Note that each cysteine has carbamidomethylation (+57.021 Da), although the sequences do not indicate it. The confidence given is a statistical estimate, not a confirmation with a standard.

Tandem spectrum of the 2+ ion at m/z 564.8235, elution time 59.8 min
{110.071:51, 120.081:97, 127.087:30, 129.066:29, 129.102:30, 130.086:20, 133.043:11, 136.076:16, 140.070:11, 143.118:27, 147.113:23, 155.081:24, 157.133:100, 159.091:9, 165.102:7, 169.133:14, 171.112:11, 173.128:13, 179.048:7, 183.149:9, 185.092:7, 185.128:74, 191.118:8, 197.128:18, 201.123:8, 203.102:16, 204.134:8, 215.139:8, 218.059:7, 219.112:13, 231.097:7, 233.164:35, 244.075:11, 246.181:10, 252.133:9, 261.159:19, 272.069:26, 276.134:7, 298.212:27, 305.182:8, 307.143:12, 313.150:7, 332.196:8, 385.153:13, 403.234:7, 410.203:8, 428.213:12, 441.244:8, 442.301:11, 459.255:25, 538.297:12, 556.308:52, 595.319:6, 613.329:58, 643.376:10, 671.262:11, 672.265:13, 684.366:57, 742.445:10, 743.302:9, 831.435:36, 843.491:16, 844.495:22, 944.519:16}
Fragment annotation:
* 157.13 = a2
* 120.08 = imm F
* 185.13 = b2
* 613.33 = y7
* 684.37 = y8
* 556.31 = y6
* 831.44 = y9
* 233.16 = int. LF-CO
* 129.10 = y1-H2O
* 127.09 = int. GP-CO
* 129.07 = int. AG
* 298.21 = b3
* 459.26 = y5
* 155.08 = int. GP
* 147.11 = y1
* 130.09 = y1-NH3
* 261.16 = int. LF
* 944.52 = y10
* 219.11 = int. FA
* 538.30 = y6-H2O
* 252.13 = int. GPP
* 441.24 = y5-H2O
* 305.18 = y3
* 191.12 = int. FA-CO
* 332.20 = int. LFA
* 204.13 = y2
* 410.20 = int. PPGTG
* 313.15 = int. PGTG
* 276.13 = int. FAG
* 595.32 = y7-H2O
Best candidate: AILFAGPPGTGK (high)
PTMs: none | Molecular formula: C53H85N13O14 | Theoretical neutral mass: 1127.6339 Da | Matched intensity: 65% | Bonds covered: 9 of 11 | Protein match: RuvB-like helicase (Bma-ruvb-1, A0A1P6BMC2) | Taxon: Brugia malayi | Neutral mass: 1127.632 Da
Probably mixed in: GLITVNSPVVK, charge 2, m/z 563.84; its peaks: b2 171.11, y2 246.18, y4 442.30, y6 643.38, y7 742.45, y8 843.49

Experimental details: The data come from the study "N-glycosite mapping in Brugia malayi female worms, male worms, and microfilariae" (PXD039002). The specimen is from Brugia malayi. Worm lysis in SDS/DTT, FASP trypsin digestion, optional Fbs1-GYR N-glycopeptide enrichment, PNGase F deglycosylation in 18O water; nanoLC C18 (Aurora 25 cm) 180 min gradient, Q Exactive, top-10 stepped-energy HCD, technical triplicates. The proteins underwent trypsin digestion. The peptide ions were fragmented by HCD; the mass spectrometer was Q Exactive.